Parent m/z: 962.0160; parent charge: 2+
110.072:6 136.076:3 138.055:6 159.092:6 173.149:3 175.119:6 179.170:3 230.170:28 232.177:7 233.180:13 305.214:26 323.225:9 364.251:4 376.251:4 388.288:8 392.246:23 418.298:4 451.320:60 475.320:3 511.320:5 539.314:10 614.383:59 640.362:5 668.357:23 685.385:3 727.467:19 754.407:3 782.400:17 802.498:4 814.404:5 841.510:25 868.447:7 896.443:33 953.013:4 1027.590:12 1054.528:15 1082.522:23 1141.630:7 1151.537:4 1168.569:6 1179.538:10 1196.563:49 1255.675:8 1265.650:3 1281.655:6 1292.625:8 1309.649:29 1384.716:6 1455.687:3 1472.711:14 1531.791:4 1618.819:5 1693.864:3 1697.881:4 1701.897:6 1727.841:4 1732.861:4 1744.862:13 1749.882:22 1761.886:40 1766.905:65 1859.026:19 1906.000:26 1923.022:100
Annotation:
ion	m/z
y1	451.320
y2	614.383
y3	727.467
y4	841.510
y5	1027.590
y6	1141.630
y7	1255.675
y8	1384.716
y9	1531.791
b1	392.246
b2	539.314
b3	668.357
b4	782.400
b5	896.443
b6	1082.522
b7	1196.563
b8	1309.649
b9	1472.711
b7-NH3	1179.538
b8-NH3	1292.625
b9-NH3	1455.687
a1	364.251
a2	511.320
a3	640.362
a4	754.407
a5	868.447
a6	1054.528
a7	1168.569
a8	1281.655
precursor-H2O++	953.013
precursor	1923.022
immonium Y	136.076
immonium W	159.092
intact tag	305.214
Proposed sequence: (tmtpro)-SFENNWNIYK(tmtpro)
Assignment confidence: 99%
Alternative assignments: none
Modifications: a TMTpro tag on the N-terminus and a TMTpro tag on K10; Calculated mass: 1922.0183 Da; Explained intensity: 65%; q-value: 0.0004; From protein: ATP-dependent 6-phosphofructokinase (PFKL, A0A9F2WGE2); Position in protein: 348-357; Neutral mass: 1922.017 Da

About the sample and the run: The biological material was derived from Python bivittatus. The digestion used trypsin. The data come from Q Exactive HF-X. Fragments with a clear isotope pattern were recalculated as singly charged ions.